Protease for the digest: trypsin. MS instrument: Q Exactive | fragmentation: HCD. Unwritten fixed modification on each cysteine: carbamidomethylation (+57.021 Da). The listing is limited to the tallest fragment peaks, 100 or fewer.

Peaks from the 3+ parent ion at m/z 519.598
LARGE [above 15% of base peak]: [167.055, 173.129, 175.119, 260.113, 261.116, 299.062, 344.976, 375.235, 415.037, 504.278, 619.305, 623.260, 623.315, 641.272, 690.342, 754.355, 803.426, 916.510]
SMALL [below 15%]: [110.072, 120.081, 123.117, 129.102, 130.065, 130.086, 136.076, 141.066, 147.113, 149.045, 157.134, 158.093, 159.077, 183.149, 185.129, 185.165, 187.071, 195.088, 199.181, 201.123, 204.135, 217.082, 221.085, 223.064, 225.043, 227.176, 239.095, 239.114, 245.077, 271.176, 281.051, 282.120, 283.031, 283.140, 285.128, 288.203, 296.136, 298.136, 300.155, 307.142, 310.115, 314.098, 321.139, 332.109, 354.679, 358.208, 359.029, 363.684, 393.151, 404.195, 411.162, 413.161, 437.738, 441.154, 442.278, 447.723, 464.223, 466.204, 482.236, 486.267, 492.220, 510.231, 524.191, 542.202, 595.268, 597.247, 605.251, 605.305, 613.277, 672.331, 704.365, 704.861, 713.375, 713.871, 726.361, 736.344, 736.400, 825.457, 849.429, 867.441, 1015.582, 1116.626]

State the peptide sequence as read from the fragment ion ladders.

The precursor at m/z 519.598 with charge 3+ has a neutral mass of 1555.772 Da.

y ions in order from the C-terminus, measured from water plus a proton (19.018):
y1 175.119: +156.101 = R
y2 288.203: +113.084 = L/I
y3 375.235: +87.032 = S
y4 504.278: +129.043 = E
y5 619.305: +115.027 = D
y6 690.342: +71.037 = A
y7 803.426: +113.084 = L/I
y8 916.510: +113.084 = L/I
y9 1015.582: +99.072 = V
y10 1116.626: +101.044 = T
MH+ - last y ion: 440.15 = an open gap

Reading the b ions from the N-terminus, with a proton (1.007) as the start:
b(n) 441.154: +440.147 = an open gap
b(n) 542.202: +101.048 = T
b(n) 641.272: +99.070 = V
b(n) 754.355: +113.083 = L/I
b(n) 867.441: +113.086 = L/I

These singly charged ions give only part of the sequence: {440.147}TVLLADESLR. Each L may be isoleucine.

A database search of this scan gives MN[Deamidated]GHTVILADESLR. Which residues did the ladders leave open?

- MN[Deamidated]GH: calculated 440.148, observed 440.147
Calculated mass 1555.766 Da; observed 1555.772 Da.

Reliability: 95%
Ions assigned:
- y1, 175.119
- y2, 288.203
- y3, 375.235
- y4, 504.278
- y5, 619.305
- y6, 690.342
- y7, 803.426
- y8, 916.510
- y9, 1015.582
- y10, 1116.626
- y13²⁺, 713.375
- b4, 441.154
- b5, 542.202
- b6, 641.272
- b6²⁺, 321.139
- b7, 754.355
- b8, 867.441
- y1-NH3, 158.093
- y2-NH3, 271.176
- y3-NH3, 358.208
- y4-H2O, 486.267
- y6-H2O, 672.331
- y13-H2O²⁺, 704.365
- y13-NH3²⁺, 704.861
- b5-H2O, 524.191
- b6-H2O, 623.260
- b7-H2O, 736.344
- b8-H2O, 849.429
- a4, 413.161
- a6, 613.277
- a7, 726.361
- LA-CO internal, 157.134
- AD-CO internal, 159.077
- TV-CO internal, 173.129
- LA internal, 185.129
- AD internal, 187.071
- GH internal, 195.088
- IL-CO internal, 199.181
- TV internal, 201.123
- ES internal, 217.082
- IL internal, 227.176
- HT internal, 239.114
- DE internal, 245.077
- GHT internal, 296.136
- LAD internal, 300.155
- N[Deamidated]GH internal, 310.115
- DES-H2O internal, 314.098
- DES internal, 332.109
- N[Deamidated]GHT internal, 411.162
- imm(H), 110.072
- y13²⁺ 13C, 713.871